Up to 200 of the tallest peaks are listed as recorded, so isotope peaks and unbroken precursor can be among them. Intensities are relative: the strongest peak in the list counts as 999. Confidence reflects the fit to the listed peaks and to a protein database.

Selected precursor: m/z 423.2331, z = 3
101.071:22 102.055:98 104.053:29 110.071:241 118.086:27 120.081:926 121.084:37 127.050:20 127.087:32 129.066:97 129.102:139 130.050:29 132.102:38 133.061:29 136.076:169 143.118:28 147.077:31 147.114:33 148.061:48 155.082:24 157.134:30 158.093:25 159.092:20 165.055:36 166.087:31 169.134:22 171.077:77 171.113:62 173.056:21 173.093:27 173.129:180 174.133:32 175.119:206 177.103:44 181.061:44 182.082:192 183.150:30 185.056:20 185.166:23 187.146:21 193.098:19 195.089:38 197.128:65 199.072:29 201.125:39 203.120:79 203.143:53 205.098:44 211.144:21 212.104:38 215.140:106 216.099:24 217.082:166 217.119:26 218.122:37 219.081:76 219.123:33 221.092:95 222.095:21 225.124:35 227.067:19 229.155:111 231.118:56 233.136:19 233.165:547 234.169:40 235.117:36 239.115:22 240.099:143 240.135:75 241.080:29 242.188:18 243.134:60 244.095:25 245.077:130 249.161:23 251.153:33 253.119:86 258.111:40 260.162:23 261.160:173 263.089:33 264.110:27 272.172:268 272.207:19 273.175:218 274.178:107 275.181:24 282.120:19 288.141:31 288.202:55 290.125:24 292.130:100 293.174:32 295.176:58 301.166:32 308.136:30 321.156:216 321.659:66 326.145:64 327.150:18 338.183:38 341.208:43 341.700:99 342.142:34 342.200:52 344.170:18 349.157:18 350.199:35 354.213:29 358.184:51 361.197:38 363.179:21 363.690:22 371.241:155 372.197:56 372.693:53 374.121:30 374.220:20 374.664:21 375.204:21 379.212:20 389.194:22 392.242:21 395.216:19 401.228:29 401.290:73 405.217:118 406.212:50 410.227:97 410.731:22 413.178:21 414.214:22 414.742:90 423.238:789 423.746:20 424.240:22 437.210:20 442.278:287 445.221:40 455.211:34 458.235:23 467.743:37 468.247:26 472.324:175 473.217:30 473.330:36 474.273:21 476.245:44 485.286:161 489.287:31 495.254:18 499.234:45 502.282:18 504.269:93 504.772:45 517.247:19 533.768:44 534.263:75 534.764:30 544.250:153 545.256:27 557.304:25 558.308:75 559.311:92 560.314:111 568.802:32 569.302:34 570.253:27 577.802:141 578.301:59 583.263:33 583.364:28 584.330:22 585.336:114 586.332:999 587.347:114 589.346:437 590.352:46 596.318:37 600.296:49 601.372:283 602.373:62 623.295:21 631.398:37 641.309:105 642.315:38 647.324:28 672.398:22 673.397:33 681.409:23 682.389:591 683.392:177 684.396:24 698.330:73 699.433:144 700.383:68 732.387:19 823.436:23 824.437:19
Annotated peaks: 102.06 -> E immonium; 110.07 -> H immonium; 120.08 -> F immonium; 121.08 -> F immonium 13C; 158.09 -> y1-NH3; 175.12 -> y1; 233.17 -> a2; 234.17 -> a2 13C; 261.16 -> b2; 293.17 -> y5(2+); 308.14 -> internal STH-H2O; 326.15 -> internal STH; 327.15 -> internal STH 13C; 341.70 -> y6(2+); 342.20 -> y6(2+) 13C; 410.23 -> y7(2+); 410.73 -> y7(2+) 13C; 473.22 -> internal FSTH; 504.27 -> y9(2+); 504.77 -> y9(2+) 13C; 568.80 -> y10-H2O(2+); 569.30 -> y10-H2O(2+) 13C; 577.80 -> y10(2+); 578.30 -> y10(2+) 13C; 585.34 -> y5; 682.39 -> y6; 683.39 -> y6 13C; 684.40 -> y6 13C2
Candidates:
1) LFSTHPPIAER 0.95
Chemical formula: C58H90N16O16 | Precursor mass error: +4.3 ppm | Explained intensity: 26% | Measured neutral mass: 1266.677 Da | Order not fixed by the main ion series: S3-T4, P7-E10

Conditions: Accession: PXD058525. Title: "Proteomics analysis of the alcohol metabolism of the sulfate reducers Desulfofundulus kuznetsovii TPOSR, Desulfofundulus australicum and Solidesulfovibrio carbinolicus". Conditions of this sample: organism: Desulfofundulus kuznetsovii; strain: TPOSR; material: cells; genotype: wild type; treatment: electron donor: butanol; dose: 5 mM; medium: sulfate basal medium with cobalt and vitamin B12; time: mid-exponential phase; setting: 55 °C. The digest was prepared with trypsin. Instrument = Orbitrap Exploris 480; fragmentation = HCD.